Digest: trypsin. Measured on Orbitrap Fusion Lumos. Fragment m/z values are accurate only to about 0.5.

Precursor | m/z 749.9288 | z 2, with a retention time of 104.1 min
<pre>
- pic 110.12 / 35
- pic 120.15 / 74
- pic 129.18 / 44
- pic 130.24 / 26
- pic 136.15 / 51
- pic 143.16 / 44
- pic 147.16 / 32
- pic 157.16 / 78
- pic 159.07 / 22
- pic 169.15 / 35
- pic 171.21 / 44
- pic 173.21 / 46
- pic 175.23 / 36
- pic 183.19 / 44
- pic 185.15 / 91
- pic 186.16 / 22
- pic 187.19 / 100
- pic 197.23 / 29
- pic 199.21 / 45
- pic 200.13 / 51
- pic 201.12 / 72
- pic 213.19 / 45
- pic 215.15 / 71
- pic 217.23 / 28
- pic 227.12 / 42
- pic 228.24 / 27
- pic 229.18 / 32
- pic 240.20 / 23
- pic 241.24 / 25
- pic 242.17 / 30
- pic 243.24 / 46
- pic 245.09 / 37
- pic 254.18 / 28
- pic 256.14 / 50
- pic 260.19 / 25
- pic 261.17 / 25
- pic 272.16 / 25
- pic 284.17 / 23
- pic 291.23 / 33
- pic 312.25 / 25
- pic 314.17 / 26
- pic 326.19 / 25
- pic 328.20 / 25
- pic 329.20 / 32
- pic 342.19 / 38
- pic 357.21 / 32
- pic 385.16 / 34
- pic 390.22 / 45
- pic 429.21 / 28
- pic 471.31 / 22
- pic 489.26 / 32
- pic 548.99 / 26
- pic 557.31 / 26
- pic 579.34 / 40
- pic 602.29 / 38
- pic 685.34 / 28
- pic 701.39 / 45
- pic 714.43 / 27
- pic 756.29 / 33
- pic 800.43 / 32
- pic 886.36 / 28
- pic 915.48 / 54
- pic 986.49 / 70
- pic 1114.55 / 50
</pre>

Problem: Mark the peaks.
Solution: 147.16 y1+ +K; 291.23 y3+ +GS; 390.22 y4+ +V; 489.26 y5+ +V; 602.29 y6+ +L; 701.39 y7+ +V; 800.43 y8+ +V; 915.48 y9+ +D; 986.49 y10+ +A; 1114.55 y11+ +Q; 714.43 y14++ +LAE; 185.15 b2+ +AL; 256.14 b3+ +A; 385.16 b4+ +E; 471.31 y5-H2O+; 548.99 y11-H2O++; 157.16 a2+

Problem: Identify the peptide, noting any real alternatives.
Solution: ALAEQADVVLVVGSK
Assignment confidence: very high
Not ruled out: none close

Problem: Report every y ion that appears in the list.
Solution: y1, y3, y4, y5, y6, y7, y8, y9, y10, y11 and y14.

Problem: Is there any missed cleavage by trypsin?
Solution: None.